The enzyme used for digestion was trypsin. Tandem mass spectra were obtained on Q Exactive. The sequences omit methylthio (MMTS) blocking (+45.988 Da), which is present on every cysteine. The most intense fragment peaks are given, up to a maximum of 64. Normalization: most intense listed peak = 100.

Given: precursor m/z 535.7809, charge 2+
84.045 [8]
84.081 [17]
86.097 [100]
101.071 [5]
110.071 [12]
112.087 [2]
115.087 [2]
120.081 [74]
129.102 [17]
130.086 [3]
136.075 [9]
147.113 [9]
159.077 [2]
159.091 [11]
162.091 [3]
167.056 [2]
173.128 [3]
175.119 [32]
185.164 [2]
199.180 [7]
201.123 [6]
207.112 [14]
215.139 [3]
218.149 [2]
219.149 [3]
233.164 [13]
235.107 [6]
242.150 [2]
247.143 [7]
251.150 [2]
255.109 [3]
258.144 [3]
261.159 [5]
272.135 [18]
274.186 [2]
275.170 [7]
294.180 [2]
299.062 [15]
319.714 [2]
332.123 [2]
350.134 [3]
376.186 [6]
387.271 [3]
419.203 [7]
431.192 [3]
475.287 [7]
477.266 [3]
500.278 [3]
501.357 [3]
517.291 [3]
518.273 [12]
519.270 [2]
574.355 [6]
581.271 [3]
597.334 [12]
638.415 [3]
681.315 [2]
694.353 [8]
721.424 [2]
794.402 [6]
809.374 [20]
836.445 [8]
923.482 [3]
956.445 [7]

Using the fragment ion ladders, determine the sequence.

At charge 2+, a precursor m/z of 535.7809 gives a neutral mass of 1069.547 Da.

y-ion series, C-terminus onward, starting at 19.018 (water plus a proton):
y1 147.113: +128.095 = K
y2 275.170: +128.057 = Q
y4 475.287: +200.117 = a gap consistent with L/I + S, or T + V
y5 574.355: +99.068 = V
y6 721.424: +147.069 = F
y7 836.445: +115.021 = D
y8 923.482: +87.037 = S
Beyond the last y ion, up to the whole peptide (MH+): 147.07 = F

b series, read from the N-terminus, beginning at a proton (1.007):
b2 235.107: +234.100 = a gap consistent with A + Y, or F + S, or H + P
b3 350.134: +115.027 = D

From these steps alone: FSDFV[200.117]QK.

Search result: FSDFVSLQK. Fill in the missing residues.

Gap 200.117 -> SL (200.116)
Its calculated mass is 1069.544 Da, and the precursor gives 1069.547.

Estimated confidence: 99%
Peaks accounted for:
  84.05 immonium Q-NH3
  84.08 immonium K-NH3
  86.10 immonium L/I
  101.07 immonium Q
  120.08 immonium F
  129.10 y1-H2O
  130.09 y1-NH3
  147.11 y1
  173.13 SL-CO internal
  201.12 SL internal
  207.11 a2
  219.15 FV-CO internal
  235.11 b2
  242.15 LQ internal
  247.14 FV internal
  258.14 y2-NH3
  275.17 y2
  332.12 b3-H2O
  350.13 b3
  475.29 y4
  574.36 y5
  721.42 y6
  836.45 y7
  923.48 y8